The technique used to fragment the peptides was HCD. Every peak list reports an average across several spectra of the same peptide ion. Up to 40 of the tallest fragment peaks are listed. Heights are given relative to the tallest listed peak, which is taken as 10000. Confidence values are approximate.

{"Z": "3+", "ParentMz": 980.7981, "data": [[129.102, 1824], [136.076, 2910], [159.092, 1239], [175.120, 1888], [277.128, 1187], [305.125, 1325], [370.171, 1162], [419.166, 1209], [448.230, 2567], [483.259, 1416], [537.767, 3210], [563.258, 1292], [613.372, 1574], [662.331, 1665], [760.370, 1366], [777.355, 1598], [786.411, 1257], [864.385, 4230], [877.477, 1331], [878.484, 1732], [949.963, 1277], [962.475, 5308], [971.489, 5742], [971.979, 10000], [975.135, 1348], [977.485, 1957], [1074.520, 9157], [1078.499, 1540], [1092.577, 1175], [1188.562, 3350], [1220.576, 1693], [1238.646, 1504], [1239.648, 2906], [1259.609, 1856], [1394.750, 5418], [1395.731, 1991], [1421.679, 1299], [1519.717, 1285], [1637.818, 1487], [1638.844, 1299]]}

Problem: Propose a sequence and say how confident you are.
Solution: {"GAGTTLWVYKGN(+0.98)GDPYANPLSDVDWSR": "firm, 99%"}

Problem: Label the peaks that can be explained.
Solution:
1074.520 → y9
864.385 → y7
1188.562 → y10
537.767 → y9(2+)
136.076 → Y immonium
448.230 → y3
977.485 → y8
175.120 → y1
1259.609 → y11
1220.576 → y21(2+)
662.331 → y5
777.355 → y6
483.259 → b6-H2O
760.370 → y13(2+)
975.135 → precursor-NH3(3+)
1421.679 → b14
563.258 → y4
1519.717 → y13
786.411 → b8
159.092 → W immonium
370.171 → b5-H2O

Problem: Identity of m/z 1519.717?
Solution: The m/z 1519.717 peak is y13, meaning the last 13 residues (PYANPLSDVDWSR), charge 1+.

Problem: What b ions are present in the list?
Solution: b8 and b14.